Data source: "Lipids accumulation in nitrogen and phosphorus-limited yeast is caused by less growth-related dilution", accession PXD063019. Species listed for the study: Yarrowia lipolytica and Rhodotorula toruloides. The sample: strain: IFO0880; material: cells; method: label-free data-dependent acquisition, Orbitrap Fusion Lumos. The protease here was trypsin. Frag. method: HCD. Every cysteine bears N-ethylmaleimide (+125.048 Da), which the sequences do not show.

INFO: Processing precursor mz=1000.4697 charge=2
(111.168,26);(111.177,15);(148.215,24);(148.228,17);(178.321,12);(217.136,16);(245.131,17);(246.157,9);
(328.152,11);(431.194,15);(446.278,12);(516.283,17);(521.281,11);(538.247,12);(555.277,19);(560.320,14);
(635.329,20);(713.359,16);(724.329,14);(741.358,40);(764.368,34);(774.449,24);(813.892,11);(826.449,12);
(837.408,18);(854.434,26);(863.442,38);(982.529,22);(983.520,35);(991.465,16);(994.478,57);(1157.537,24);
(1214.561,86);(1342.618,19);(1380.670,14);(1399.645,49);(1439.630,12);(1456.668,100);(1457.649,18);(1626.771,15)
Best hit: LMEGLGGQGYMVENQFAR (99%)
Formula: C86H134N24O27S2 | Matched intensity: 57% | Bond coverage: 14 of 17 | Order not shown by the fragments: L1-M2, Q15-F16, A17-R18
Marked peaks: a2 (217.136), b2 (245.131), y2 (246.157), b4 (431.194), y4 (521.281), y5 (635.329), y6 (764.368), y15++ (813.892), y7 (863.442), p-H2O++ (991.465), y8 (994.478), y9 (1157.537), y10 (1214.561), y11 (1342.618), y12 (1399.645), y13-NH3 (1439.630), y13 (1456.668), y15 (1626.771)